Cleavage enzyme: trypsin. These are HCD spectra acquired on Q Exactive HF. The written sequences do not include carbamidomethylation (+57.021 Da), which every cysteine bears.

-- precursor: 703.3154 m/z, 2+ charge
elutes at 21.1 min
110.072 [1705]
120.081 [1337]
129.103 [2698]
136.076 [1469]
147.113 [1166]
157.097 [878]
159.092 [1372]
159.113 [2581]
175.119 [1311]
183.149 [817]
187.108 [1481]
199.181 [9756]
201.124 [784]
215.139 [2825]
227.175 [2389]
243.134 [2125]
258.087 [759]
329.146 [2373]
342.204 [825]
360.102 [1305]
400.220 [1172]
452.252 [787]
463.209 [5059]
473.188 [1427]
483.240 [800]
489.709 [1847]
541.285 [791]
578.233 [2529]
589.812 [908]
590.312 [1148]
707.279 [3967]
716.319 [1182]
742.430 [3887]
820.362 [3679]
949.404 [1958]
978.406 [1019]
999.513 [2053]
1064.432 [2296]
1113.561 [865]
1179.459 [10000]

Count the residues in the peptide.
Its length is 12 residues.

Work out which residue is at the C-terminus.
Arginine, symbol R.

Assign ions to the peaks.
175.119  y_1
199.181  a_2
215.139  internal-EL-CO
227.175  b_2
243.134  internal-EL
342.204  b_3
360.102  internal-DDE
463.209  y_4
473.188  internal-IDDE
578.233  y_5
707.279  y_6
820.362  y_7
949.404  y_8
1064.432  y_9
1179.459  y_10

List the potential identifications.
1. LIDDELEDGACR (almost certain, 99%)